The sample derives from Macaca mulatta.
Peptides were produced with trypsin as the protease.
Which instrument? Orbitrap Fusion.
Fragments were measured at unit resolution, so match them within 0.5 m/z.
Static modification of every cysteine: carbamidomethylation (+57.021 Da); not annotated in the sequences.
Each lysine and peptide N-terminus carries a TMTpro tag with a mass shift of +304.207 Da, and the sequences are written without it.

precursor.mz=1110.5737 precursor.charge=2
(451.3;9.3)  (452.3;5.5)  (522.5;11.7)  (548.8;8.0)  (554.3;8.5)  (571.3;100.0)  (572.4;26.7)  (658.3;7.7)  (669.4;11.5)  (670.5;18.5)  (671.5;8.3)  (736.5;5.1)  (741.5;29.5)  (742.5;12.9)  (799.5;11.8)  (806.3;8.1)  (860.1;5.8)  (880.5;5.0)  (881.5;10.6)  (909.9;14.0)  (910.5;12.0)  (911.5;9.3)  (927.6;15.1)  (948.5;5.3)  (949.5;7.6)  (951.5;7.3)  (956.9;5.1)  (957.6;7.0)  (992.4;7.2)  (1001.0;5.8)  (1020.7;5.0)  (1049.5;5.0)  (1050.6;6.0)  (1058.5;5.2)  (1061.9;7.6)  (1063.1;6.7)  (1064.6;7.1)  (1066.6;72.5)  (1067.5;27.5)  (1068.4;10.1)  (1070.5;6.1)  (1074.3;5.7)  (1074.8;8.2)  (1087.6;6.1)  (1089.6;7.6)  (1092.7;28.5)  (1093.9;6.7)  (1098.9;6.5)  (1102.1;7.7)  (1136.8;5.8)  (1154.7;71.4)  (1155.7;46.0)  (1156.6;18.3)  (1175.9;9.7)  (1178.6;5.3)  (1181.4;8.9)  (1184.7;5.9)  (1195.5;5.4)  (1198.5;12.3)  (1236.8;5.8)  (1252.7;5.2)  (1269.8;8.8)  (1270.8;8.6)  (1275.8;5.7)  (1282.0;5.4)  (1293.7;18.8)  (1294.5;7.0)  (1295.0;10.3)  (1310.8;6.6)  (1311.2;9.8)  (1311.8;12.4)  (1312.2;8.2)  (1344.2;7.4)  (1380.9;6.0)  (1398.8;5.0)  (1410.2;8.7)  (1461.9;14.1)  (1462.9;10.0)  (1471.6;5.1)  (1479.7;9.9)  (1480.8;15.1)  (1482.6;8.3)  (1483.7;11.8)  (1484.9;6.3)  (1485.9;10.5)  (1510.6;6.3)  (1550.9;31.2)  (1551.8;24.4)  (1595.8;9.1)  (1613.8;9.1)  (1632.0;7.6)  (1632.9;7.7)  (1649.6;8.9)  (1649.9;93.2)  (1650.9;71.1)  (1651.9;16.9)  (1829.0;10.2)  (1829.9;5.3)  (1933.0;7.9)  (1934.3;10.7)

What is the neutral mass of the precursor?
In daltons, 2219.133, from (m/z − 1.00728) × 2.

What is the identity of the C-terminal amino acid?
It is arginine (R).

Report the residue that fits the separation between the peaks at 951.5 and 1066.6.
The spacing of 115.1 matches aspartate (D), whose residue mass is 115.0.

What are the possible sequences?
SSEQSQDGGLSVAVPGEIR
Estimated confidence: confident

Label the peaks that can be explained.
  451.3 a2
  554.3 y5-NH3
  571.3 y5
  572.4 y5 13C
  670.5 y6
  671.5 y6 13C
  736.5 b4
  741.5 y7
  742.5 y7 13C
  910.5 y9-NH3
  927.6 y9
  951.5 b6
  1049.5 b7-NH3
  1066.6 b7
  1067.5 b7 13C
  1136.8 y12-H2O
  1154.7 y12
  1155.7 y12 13C
  1252.7 y13-NH3
  1269.8 y13
  1270.8 y13 13C
  1293.7 b10
  1294.5 b10 13C
  1461.9 b12-H2O
  1462.9 b12-H2O 13C
  1479.7 b12
  1550.9 b13
  1551.8 b13 13C
  1595.8 y16-NH3
  1632.0 b14-H2O
  1649.9 b14
  1650.9 b14 13C
  1829.0 y18
  1829.9 y18 13C
  1933.0 b17

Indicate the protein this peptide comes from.
Glutathione hydrolase (LOC700936, A0A5F7ZVA7), residues 116 to 134.

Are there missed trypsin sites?
None present.

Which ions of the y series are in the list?
y5, y6, y7, y9, y12, y13 and y18.

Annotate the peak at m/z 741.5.
The peak at m/z 741.5 is the ion y7, which here means the last 7 residues (AVPGEIR), charge 1+.